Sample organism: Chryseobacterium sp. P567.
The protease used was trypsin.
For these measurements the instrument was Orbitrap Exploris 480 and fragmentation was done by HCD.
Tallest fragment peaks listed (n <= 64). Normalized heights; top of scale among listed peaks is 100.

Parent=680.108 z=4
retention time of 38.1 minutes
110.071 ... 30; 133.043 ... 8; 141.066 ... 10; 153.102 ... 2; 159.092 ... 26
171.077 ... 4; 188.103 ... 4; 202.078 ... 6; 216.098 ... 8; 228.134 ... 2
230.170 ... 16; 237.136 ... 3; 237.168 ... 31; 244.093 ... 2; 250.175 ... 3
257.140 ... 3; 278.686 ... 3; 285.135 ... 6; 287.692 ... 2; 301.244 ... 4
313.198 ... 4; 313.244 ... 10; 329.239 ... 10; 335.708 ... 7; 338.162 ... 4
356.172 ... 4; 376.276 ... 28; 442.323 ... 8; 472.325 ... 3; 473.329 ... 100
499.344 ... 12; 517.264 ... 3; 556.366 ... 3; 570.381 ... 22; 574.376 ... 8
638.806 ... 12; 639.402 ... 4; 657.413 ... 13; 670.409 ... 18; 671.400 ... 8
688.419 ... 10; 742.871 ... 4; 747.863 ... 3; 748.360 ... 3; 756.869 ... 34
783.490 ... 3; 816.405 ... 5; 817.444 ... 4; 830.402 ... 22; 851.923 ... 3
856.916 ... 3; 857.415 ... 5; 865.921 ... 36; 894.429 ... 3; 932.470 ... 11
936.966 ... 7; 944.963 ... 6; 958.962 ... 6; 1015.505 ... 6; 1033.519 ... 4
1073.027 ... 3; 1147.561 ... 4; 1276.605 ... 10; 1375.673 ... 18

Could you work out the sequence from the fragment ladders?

Converting the precursor at m/z 680.108 (4+) to neutral mass gives 2716.403 Da.

y series, read from the C-terminus, starting from water plus a proton (19.018):
y1 376.276: +357.258 = K(+229.16)
y2 473.329: +97.053 = P
y3 574.376: +101.047 = T
y4 688.419: +114.043 = N
End of the y ladder to MH+: 2028.99 = a stretch of undetermined residues

The b ladder begins at 1.007 (a proton) and is read from the N-terminus:
b1 329.239: +328.232 = V with the terminal +229.16
b2 442.323: +113.084 = L/I
b3 499.344: +57.021 = G
b4 570.381: +71.037 = A
b5 657.413: +87.032 = S
b6 817.444: +160.031 = C(+57.02)
b7 932.470: +115.026 = D
b8 1033.519: +101.049 = T
b9 1147.561: +114.042 = N
b10 1276.605: +129.044 = E
b11 1375.673: +99.068 = V

Across the two ladders, b 1375.673 to the complement of y 688.419: 654.33 = a stretch of undetermined residues

That gives [TMT6plex]-VLGASC[Carbamidomethyl]DTNEV<gap 654.33>NTPK[TMT6plex]; these steps do not settle the rest. Mass does not tell L from I, so L stands for either.

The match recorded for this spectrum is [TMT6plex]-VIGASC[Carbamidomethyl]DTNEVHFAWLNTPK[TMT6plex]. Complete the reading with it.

Gap 654.33 -> HFAWL (654.328)
Peptide mass: 2716.405 Da (calculated).

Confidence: near certain
Fragment ions:
| m/z | ion |
|---|---|
| 473.329 | y2 |
| 865.921 | b14++ |
| 756.869 | b12++ |
| 237.168 | y2++ |
| 110.071 | imm. H |
| 376.276 | y1 |
| 159.092 | imm. W |
| 830.402 | b13++ |
| 570.381 | b4 |
| 1375.673 | b11 |
| 670.409 | y4-H2O |
| 230.170 | cleaved tag |
| 657.413 | b5 |
| 499.344 | b3 |
| 932.470 | b7 |
| 1276.605 | b10 |
| 688.419 | y4 |
| 329.239 | b1 |
| 442.323 | b2 |
| 574.376 | y3 |
| 216.098 | TN internal |
| 133.043 | imm. C(cam) |
| 335.708 | y4-H2O++ |
| 285.135 | HF internal |
| 958.962 | b15++ |
| 1015.505 | b16++ |
| 857.415 | b14-NH3++ |
| 639.402 | b5-H2O |
| 356.172 | HFA internal |
| 1033.519 | b8 |
| 817.444 | b6 |
| 188.103 | TN-CO internal |
| 301.244 | a1 |
| 1147.561 | b9 |
| 278.686 | y3-H2O++ |
| 748.360 | b12-NH3++ |
| 856.916 | b14-H2O++ |
| 783.490 | y5-H2O |
| 257.140 | HF-CO internal |
| 556.366 | y3-H2O |
| 747.863 | b12-H2O++ |
| 237.136 | VH internal |
| 228.134 | LN internal |
| 244.093 | NE internal |
| 287.692 | y3++ |